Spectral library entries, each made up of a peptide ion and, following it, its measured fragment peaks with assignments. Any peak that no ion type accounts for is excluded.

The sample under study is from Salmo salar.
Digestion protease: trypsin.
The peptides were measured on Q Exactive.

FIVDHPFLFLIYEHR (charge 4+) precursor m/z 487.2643
(175.12,29) y1
(217.13,9) internal PF-CO
(233.16,61) a2
(245.13,16) internal PF
(253.09,9) internal DH
(261.16,12) b2
(294.17,4) y2-H2O
(295.15,8) y2-NH3
(302.64,8) y4²⁺
(312.18,58) y2
(352.16,18) internal VDH
(358.21,13) internal PFL
(423.21,5) y3-H2O
(430.17,4) internal YEH
(441.22,28) y3
(465.24,5) internal IVDH
(505.28,7) internal PFLF
(587.25,4) y4-NH3
(604.28,100) y4
(612.31,7) b5
(618.37,5) internal PFLFL
(681.37,9) a6
(691.35,4) b6-H2O
(709.36,26) b6
(717.37,52) y5
(828.44,9) a7
(830.45,19) y6
(856.43,31) b7
(941.53,8) a8
(969.52,30) b8
(977.52,11) y7
(1088.60,2) a9
(1090.60,6) y8
(1116.59,10) b9
(1237.67,1) y9
(1334.72,3) y10
Posterior probability: 0.99

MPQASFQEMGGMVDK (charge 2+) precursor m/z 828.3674
(262.14,59) y2
(297.16,60) internal PQA
(343.20,13) y3-H2O
(357.16,50) b3
(361.21,25) y3
(384.19,13) internal PQAS
(428.20,20) b4
(549.27,14) y5
(606.29,68) y6
(737.33,56) y7
(762.84,22) y14²⁺
(866.37,44) y8
(977.41,48) y9-NH3
(994.43,17) y9
(1141.50,20) y10
(1228.54,47) y11
(1299.58,100) y12
(1410.62,21) y13-NH3
Posterior probability: 0.99